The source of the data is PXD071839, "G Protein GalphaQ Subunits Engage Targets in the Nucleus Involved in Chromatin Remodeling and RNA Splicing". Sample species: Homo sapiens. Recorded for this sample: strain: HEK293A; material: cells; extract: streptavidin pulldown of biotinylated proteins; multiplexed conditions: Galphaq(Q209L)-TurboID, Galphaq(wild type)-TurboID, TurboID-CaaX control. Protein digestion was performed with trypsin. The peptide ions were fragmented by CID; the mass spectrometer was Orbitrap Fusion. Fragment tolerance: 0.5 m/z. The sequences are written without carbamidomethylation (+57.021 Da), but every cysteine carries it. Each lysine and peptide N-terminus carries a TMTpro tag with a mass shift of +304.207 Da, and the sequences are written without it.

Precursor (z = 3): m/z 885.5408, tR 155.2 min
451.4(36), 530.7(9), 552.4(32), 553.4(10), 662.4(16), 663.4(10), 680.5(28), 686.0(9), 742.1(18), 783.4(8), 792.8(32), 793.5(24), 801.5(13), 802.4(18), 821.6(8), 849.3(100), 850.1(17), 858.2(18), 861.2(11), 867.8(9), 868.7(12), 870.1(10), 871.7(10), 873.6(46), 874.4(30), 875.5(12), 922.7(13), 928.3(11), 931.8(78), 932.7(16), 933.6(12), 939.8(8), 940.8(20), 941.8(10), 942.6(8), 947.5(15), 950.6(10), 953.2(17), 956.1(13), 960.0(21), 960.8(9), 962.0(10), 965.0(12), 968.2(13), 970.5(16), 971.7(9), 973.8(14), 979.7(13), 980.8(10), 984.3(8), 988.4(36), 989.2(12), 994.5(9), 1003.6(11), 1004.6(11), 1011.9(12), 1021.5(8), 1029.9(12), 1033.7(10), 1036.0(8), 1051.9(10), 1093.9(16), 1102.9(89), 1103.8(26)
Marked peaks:
451.4 → y1 +K
552.4 → y2 +T
680.5 → y3 +Q
793.5 → y4 +L
940.8 → y5 +F
801.5 → b12++
858.2 → b13++ +L
931.8 → b14++ +F
988.4 → b15++ +L
1102.9 → b17++ +QT
662.4 → y3-H2O
792.8 → b12-H2O++
849.3 → b13-H2O++
742.1 → y10++ or b11-H2O++
553.4 → y2 isotope
941.8 → y5 isotope
Sequence: LGLLTEQLQSLTLFLQTK
Confidence in the match: 99%
Close rivals: none
Mass error: +3.4 ppm
Bonds covered: 6 of 17
Taxon: Homo sapiens
Precursor neutral mass: 2653.601 Da